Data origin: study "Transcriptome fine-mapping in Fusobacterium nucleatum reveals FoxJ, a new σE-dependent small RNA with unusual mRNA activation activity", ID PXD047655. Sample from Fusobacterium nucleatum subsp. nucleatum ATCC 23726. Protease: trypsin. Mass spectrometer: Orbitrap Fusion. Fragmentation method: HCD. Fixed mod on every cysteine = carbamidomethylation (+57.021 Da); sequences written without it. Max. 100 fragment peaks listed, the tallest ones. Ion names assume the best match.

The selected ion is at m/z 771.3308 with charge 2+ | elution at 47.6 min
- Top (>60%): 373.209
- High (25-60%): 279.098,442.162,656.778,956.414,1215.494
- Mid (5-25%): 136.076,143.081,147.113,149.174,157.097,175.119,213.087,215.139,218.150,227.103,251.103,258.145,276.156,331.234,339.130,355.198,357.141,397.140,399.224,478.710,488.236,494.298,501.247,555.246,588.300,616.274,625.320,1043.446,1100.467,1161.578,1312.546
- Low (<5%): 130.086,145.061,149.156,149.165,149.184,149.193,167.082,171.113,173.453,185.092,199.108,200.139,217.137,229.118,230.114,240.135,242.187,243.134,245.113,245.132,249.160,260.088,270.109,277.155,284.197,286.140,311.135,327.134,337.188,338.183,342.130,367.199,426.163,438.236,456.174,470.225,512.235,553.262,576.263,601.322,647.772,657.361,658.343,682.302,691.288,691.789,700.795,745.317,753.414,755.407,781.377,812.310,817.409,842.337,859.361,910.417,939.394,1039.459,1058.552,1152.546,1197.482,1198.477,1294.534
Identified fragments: [(175.119, "y1 +R"), (338.183, "y2 +Y"), (501.247, "y3 +Y"), (616.274, "y4 +D"), (745.317, "y5 +E"), (859.361, "y6 +N"), (956.414, "y7 +P"), (478.710, "y7^2"), (1043.446, "y8 +S"), (1100.467, "y9 +G"), (1215.494, "y10 +N[Deamidated]"), (1312.546, "y11 +P"), (656.778, "y11^2"), (143.081, "b2 +AA"), (230.114, "b3 +S"), (842.337, "y6-NH3"), (939.394, "y7-NH3"), (1197.482, "y10-H2O"), (1198.477, "y10-NH3"), (1294.534, "y11-H2O"), (647.772, "y11-H2O^2"), (691.288, "y12-H2O^2"), (260.088, "N[Deamidated]GS internal"), (270.109, "PN[Deamidated]G internal"), (357.141, "SPN[Deamidated]G internal"), (442.162, "DYY internal"), (456.174, "PNED internal"), (136.076, "imm. Y"), (691.789, "y12-H2O^2 13C")]
Candidate peptides:
1. AASPN[Deamidated]GSPNEDYYR: 99%
Mods: deamidation on N5 | Monoisotopic mass: 1540.6430 Da | Error: +2.6 ppm | Matched intensity: 38% | Cleavages seen: 12 of 13 | Protein's organism: Fusobacterium nucleatum | Observed mass: 1540.647 Da | Residues whose order the peaks leave open: none